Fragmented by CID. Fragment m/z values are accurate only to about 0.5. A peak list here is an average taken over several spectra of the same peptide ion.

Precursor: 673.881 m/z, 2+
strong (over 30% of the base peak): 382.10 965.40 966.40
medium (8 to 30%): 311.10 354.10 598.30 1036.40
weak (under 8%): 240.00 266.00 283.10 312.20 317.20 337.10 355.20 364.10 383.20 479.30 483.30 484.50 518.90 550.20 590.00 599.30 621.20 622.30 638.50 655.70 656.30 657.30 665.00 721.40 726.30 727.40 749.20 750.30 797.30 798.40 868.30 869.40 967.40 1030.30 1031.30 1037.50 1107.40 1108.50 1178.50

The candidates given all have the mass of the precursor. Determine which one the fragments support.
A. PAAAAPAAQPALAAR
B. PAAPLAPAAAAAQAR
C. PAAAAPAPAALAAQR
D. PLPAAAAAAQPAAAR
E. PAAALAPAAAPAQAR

Answer: A (PAAAAPAAQPALAAR).

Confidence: 99%
Matched peaks:
  598.30 y(6)
  726.30 y(7)
  797.30 y(8)
  868.30 y(9)
  965.40 y(10)
  1036.40 y(11)
  518.90 y(11)++
  1107.40 y(12)
  240.00 b(3)
  311.10 b(4)
  382.10 b(5)
  550.20 b(7)
  621.20 b(8)
  749.20 b(9)
  364.10 b(5)-H2O
  283.10 a(4)
  354.10 a(5)
  383.20 b(5) isotope
  599.30 y(6) isotope
  622.30 b(8) isotope
  727.40 y(7) isotope
  750.30 b(9) isotope
  798.40 y(8) isotope
  869.40 y(9) isotope
  966.40 y(10) isotope
  1037.50 y(11) isotope
  1108.50 y(12) isotope